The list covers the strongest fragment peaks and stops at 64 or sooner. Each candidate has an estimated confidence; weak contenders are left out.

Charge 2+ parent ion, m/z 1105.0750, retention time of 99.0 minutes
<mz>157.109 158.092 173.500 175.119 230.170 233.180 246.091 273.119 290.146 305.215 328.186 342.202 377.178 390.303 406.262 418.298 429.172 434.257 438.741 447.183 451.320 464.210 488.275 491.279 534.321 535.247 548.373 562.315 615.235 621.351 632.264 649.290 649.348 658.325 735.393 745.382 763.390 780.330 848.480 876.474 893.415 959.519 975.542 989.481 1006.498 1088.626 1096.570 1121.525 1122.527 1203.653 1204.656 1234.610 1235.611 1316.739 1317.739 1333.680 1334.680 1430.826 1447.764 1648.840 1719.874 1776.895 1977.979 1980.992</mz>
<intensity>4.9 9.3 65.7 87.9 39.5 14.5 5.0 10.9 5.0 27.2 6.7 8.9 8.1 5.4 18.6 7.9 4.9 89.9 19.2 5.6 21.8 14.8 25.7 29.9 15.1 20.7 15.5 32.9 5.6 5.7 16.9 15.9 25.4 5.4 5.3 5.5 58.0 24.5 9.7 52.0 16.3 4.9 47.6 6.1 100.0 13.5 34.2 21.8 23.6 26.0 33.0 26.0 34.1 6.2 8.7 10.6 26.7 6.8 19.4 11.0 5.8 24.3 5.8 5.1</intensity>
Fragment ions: 157.109 y1-H2O, 158.092 y1-NH3, 175.119 y1, 246.091 int(MN), 273.119 y2-NH3, 290.146 y2, 305.215 intact tag, 328.186 int(VID), 342.202 int(IDL), 377.178 y3, 406.262 a1, 434.257 b1, 447.183 y4-NH3, 464.210 y4, 491.279 b2, 534.321 a3, 535.247 y5, 562.315 b3, 621.351 a4, 632.264 y6-NH3, 649.290 y6, 649.348 b4, 735.393 a5, 745.382 b5-H2O, 763.390 b5, 780.330 y7, 848.480 a6, 876.474 b6, 893.415 y8, 975.542 b7, 1006.498 y9, 1088.626 b8, 1096.570 precursor-NH3++, 1121.525 y10, 1122.527 y10 M+1, 1203.653 b9, 1204.656 b9 M+1, 1234.610 y11, 1235.611 y11 M+1, 1316.739 b10, 1317.739 b10 M+1, 1333.680 y12
Peptide candidates: {"(+304.21)-EGASNLVIDLIMNASSDR": "99%"}
PTMs: a TMTpro tag on the N-terminus
Calculated monoisotopic mass: 2208.1381 Da
Cleavages seen: 17 of 17
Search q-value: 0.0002
From protein: Inositol 1,4,5-trisphosphate-gated calcium channel ITPR1 (Itpr1, P29994)
Residues: 1802-1819
Protein's organism: Rattus norvegicus

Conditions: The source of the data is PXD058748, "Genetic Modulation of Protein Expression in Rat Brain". Sample organism: Rattus norvegicus. Conditions of this sample: material: whole brain. Enzyme: trypsin. Tandem mass spectra were obtained on Orbitrap Fusion by means of HCD fragmentation.